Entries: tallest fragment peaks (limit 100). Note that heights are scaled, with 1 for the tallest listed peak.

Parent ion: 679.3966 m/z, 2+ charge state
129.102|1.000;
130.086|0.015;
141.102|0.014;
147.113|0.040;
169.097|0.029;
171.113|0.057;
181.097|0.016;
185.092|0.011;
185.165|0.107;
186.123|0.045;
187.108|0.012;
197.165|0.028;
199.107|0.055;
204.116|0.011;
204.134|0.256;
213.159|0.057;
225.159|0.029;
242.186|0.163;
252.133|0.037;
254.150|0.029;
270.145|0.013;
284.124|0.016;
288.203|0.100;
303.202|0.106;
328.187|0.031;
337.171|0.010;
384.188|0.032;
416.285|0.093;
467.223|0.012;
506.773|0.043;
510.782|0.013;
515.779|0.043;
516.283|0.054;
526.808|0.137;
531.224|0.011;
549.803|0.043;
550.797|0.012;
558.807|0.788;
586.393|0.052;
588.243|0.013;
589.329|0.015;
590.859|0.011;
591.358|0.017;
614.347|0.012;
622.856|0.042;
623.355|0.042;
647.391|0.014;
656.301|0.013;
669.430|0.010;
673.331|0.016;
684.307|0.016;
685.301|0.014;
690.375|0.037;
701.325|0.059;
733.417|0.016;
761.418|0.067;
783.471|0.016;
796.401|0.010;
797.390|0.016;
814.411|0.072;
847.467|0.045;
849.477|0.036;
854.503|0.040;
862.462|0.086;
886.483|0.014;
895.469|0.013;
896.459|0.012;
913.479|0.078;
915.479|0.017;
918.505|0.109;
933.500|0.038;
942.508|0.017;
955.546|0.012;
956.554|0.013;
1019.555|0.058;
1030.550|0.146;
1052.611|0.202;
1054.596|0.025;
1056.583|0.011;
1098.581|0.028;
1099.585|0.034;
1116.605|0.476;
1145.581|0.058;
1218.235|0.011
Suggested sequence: LKPTANM[Oxidation]GILVGK
Confidence: 99%
PTMs: oxidation on M7 | Formula: C60H108N16O17S | Bond coverage: 10 of 12 | From protein: Ubiquitin-conjugating enzyme E2 variant 3 (UEVLD, Q8IX04) | Species: Homo sapiens
Ion assignments: 147.11 is y1 | 204.13 is y2 | 303.20 is y3 | 416.29 is y4 | 586.39 is y6 | 847.47 is y8 | 918.51 is y9 | 1019.56 is y10 | 1116.61 is y11 | 558.81 is y11++ | 622.86 is y12++ | 242.19 is b2 | 942.51 is b9 | 129.10 is y1-H2O | 130.09 is y1-NH3 | 186.12 is y2-H2O | 187.11 is y2-NH3 | 669.43 is y7-CH4SO | 783.47 is y8-CH4SO | 854.50 is y9-CH4SO | 1052.61 is y11-CH4SO | 1099.59 is y11-NH3 | 526.81 is y11-CH4SO++ | 549.80 is y11-H2O++ | 590.86 is y12-CH4SO++ | 614.35 is y12-NH3++ | 225.16 is b2-NH3 | 171.11 is internal-GI | 181.10 is internal-PT-H2O | 185.17 is internal-LV-CO | 199.11 is internal-PT | 213.16 is internal-LV | 252.13 is internal-PTA-H2O | 270.15 is internal-PTA | 384.19 is internal-PTAN | 531.22 is internal-PTANM[Oxidation] | 588.24 is internal-PTANM[Oxidation]G | 623.36 is y12++ iso1

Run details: Sampled organism(s): Homo sapiens. The data were collected using HCD fragmentation.